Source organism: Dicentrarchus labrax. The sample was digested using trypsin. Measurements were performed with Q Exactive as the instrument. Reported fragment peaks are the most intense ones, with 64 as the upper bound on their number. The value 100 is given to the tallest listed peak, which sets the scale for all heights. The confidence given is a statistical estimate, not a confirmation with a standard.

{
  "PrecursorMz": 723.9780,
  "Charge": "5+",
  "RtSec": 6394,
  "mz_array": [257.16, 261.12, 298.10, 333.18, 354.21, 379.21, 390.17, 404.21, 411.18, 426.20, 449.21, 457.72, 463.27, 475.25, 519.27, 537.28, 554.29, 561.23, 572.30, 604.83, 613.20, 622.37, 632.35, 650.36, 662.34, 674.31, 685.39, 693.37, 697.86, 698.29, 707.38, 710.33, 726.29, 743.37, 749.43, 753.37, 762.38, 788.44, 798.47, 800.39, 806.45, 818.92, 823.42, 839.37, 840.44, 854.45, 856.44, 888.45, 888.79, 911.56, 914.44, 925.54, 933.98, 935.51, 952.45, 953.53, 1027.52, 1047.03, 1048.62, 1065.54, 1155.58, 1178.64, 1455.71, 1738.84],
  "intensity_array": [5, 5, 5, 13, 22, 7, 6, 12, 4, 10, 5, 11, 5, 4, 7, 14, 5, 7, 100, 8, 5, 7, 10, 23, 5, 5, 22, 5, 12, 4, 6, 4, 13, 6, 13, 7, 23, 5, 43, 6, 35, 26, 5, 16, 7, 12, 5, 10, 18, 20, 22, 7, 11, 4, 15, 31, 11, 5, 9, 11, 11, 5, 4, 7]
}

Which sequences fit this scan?
LQHGTIVGFPGAKPYEGNILEADC(cam)HILIPAAGEK (prob. 0.99)

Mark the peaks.
y3 333.18, y4 404.21, y5 475.25, y6 572.30, y7 685.39, y8 798.47, y9 911.56, y10 1048.62, y11^2 604.83, y12^2 662.34, y13^2 697.86, y14^2 762.38, y15^2 818.92, y21^2 1155.58, y25^3 888.45, b3 379.21, b5 537.28, b6 650.36, b7 749.43, b8 806.45, b9 953.53, b12 1178.64, b18^2 933.98, y14-18^2 753.37, b5-18 519.27, b6-18 632.35, b8-18 788.44, b9-18 935.51, a6 622.37, internal GAK 257.16, internal PY 261.12, internal C(cam)H 298.10, internal PGAK 354.21, internal PYE 390.17, internal C(cam)HI 411.18, internal PAAGE 426.20, internal PYEGN 561.23, internal PYEGNI 674.31, y25^3 13C 888.79